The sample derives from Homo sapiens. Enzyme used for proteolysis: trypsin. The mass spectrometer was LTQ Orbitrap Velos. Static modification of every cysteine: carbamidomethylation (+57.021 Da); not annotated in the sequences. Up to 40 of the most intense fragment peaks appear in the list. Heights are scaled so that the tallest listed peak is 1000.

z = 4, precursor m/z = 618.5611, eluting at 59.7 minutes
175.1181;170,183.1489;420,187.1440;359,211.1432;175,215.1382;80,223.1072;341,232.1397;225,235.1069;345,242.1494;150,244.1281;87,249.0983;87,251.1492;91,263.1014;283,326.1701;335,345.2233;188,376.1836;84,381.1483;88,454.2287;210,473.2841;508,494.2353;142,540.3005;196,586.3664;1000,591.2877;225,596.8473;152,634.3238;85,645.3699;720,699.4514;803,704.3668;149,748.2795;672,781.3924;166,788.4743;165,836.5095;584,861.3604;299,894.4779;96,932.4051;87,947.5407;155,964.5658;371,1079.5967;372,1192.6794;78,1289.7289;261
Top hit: KDDMEELASYPLDQHLIQLGR, almost certain
Chemical formula: C107H171N29O36S
Calculated monoisotopic mass: 2470.2162 Da
Share of listed intensity explained: 81%
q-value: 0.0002
From protein: Collagen alpha-5(VI) chain (COL6A5, A8TX70)
Taxon: Homo sapiens
Stretches of unproven order: K1-D2, D3-E6, S9-Y10
Matched peaks: 586.37 (y(5)); 699.45 (y(6)); 645.37 (y(11)++); 748.28 (b(6)); 836.51 (y(7)); 473.28 (y(4)); 183.15 (int PL-CO); 1079.60 (y(9)); 964.57 (y(8)); 326.17 (int PLD); 861.36 (b(7)); 1289.73 (y(11)); 232.14 (y(2)); 591.29 (int PLDQH); 454.23 (int PLDQ); 540.30 (y(9)++); 345.22 (y(3)); 211.14 (int PL); 175.12 (y(1)); 947.54 (y(8)-NH3); 596.85 (y(10)++); 242.15 (int IQ); 704.37 (int PLDQHL); 494.24 (int LDQH); 251.15 (int HL); 381.15 (int DQH); 244.13 (b(2)); 932.41 (b(8)); 1192.68 (y(10))